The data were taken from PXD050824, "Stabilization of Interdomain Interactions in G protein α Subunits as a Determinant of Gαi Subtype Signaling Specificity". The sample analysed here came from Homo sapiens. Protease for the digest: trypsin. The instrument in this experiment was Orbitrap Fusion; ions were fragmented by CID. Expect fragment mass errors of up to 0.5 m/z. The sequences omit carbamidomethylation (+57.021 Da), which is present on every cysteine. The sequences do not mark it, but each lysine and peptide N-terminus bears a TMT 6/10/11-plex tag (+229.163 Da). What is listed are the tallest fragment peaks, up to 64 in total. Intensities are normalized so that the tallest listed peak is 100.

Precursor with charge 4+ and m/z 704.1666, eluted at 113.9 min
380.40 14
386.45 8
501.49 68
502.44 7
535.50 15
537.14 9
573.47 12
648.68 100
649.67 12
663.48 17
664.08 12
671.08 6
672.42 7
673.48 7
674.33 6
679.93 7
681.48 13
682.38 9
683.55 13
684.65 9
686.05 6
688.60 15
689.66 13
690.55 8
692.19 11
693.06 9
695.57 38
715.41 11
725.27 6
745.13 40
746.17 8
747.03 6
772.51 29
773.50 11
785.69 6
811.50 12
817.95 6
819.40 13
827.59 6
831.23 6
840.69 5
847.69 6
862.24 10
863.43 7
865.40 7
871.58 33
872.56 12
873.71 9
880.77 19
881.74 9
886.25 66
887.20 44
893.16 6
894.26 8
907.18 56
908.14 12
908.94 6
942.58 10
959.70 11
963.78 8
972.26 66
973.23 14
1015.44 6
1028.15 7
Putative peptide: ETLQAVPKPGAFDLEQVKR (high)
Mods: only the fixed ones; Molecular formula: C119[13C]12H216N29[15N]3O35; Calculated mass: 2812.6419 Da; Backbone bonds with an ion: 8 of 18; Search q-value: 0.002; Protein match: DNA-directed RNA polymerase, mitochondrial (POLRMT, O00411); Species: Homo sapiens; Precursor neutral mass: 2812.637 Da; Order not shown by the fragments: T2-L3, Q4-A5, P7-K8, P9-D13, L14-E15, Q16-K18
Annotated peaks:
380.40 14 y4^2
386.45 8 unknown
501.49 68 y6^2
502.44 7 unknown
535.50 15 unknown
537.14 9 unknown
573.47 12 b3
648.68 100 y13^3
649.67 12 unknown
663.48 17 b8^2
664.08 12 unknown
671.08 6 unknown
672.42 7 unknown
673.48 7 unknown
674.33 6 unknown
679.93 7 unknown
681.48 13 unknown
682.38 9 unknown
683.55 13 unknown
684.65 9 unknown
686.05 6 unknown
688.60 15 unknown
689.66 13 unknown
690.55 8 unknown
692.19 11 unknown
693.06 9 unknown
695.57 38 unknown
715.41 11 unknown
725.27 6 unknown
745.13 40 y11^2
746.17 8 unknown
747.03 6 unknown
772.51 29 b5
773.50 11 b5 M+1
785.69 6 unknown
811.50 12 unknown
817.95 6 unknown
819.40 13 y18^3
827.59 6 unknown
831.23 6 unknown
840.69 5 unknown
847.69 6 unknown
862.24 10 unknown
863.43 7 unknown
865.40 7 unknown
871.58 33 b6
872.56 12 b6 M+1
873.71 9 unknown
880.77 19 b18^3
881.74 9 unknown
886.25 66 unknown
887.20 44 unknown
893.16 6 unknown
894.26 8 unknown
907.18 56 b13^2
908.14 12 unknown
908.94 6 unknown
942.58 10 unknown
959.70 11 unknown
963.78 8 unknown
972.26 66 y13^2
973.23 14 unknown
1015.44 6 unknown
1028.15 7 b15^2